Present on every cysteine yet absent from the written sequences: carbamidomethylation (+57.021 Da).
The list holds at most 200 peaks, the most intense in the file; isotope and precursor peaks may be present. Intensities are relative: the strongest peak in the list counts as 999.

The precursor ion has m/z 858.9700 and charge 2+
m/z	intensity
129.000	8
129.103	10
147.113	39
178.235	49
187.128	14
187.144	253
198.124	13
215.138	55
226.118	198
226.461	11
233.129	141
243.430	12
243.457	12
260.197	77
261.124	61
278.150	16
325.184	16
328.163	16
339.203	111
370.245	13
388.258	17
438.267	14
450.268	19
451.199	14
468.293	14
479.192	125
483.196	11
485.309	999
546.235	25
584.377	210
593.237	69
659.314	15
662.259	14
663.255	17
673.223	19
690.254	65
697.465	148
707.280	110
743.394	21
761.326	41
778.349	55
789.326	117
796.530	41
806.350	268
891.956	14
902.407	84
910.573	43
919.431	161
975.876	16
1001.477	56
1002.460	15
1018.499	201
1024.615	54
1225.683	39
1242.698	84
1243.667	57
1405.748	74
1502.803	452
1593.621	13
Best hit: TLPYW[Dioxidation]NNVIVPQIK, good
Mods: dioxidation on W5
Formula: C81H125N19O22
Mass error: +0.5 ppm
Bond coverage: 11 of 13
Protein's organism: Trichoplusia ni
Precursor neutral mass: 1715.925 Da
Peaks accounted for:
m/z 147.11: y(1)
m/z 260.20: y(2)
m/z 388.26: y(3)
m/z 485.31: y(4)
m/z 584.38: y(5)
m/z 697.47: y(6)
m/z 796.53: y(7)
m/z 910.57: y(8)
m/z 1024.62: y(9)
m/z 1405.75: y(11)
m/z 1502.80: y(12)
m/z 215.14: b(2)
m/z 129.10: y(1)-H2O
m/z 370.25: y(3)-H2O
m/z 743.39: y(12)-NH3^2+
m/z 1002.46: b(8)-H2O
m/z 187.14: a(2)
m/z 198.12: int PQ-CO
m/z 226.12: int PQ
m/z 233.13: int PY-CO
m/z 261.12: int PY
m/z 328.16: int NNV
m/z 339.20: int PQI
m/z 479.19: int PYW[Dioxidation]
m/z 546.24: int W[Dioxidation]NNV
m/z 593.24: int PYW[Dioxidation]N
m/z 707.28: int PYW[Dioxidation]NN
m/z 806.35: int PYW[Dioxidation]NNV

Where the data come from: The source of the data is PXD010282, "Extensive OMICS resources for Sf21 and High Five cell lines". Organisms in this study: Spodoptera frugiperda and Trichoplusia ni. Sample details: strain: High Five; material: cells; extract: tryptic peptides, high pH reversed-phase prefractionated; method: MaxQuant Andromeda peak list, HCD FTMS. Protease used: trypsin. Fragment peaks have been charge-reduced to 1+ wherever their charge could be determined.